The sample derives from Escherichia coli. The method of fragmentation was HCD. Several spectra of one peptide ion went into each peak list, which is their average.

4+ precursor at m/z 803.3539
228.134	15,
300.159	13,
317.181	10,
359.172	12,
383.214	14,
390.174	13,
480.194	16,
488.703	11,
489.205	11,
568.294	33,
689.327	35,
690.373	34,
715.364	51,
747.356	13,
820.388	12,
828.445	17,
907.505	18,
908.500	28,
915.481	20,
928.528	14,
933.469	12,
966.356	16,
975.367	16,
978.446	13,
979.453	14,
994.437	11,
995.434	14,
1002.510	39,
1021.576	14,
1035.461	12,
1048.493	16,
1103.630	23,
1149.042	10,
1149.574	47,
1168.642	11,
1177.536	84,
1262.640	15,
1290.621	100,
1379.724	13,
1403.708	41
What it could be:
  QFHHGDGQSFNAEDFDDIF[+0.9840]SSIFGQHAR: 0.90
PTMs: deamidation on F19
Formula: C142H192N40O47
Calculated monoisotopic mass: 3209.3864 Da
Bonds covered: 9 of 27
Protein's organism: Escherichia coli
Fragment matches: 715.364 y6; 1002.510 y9; 568.294 y5; 915.481 y8; 828.445 y7; 383.214 y3; 747.356 y13 2+; 978.446 y17 2+; 1035.461 y18 2+; 489.205 b9-NH3 2+; 488.703 b9-H2O 2+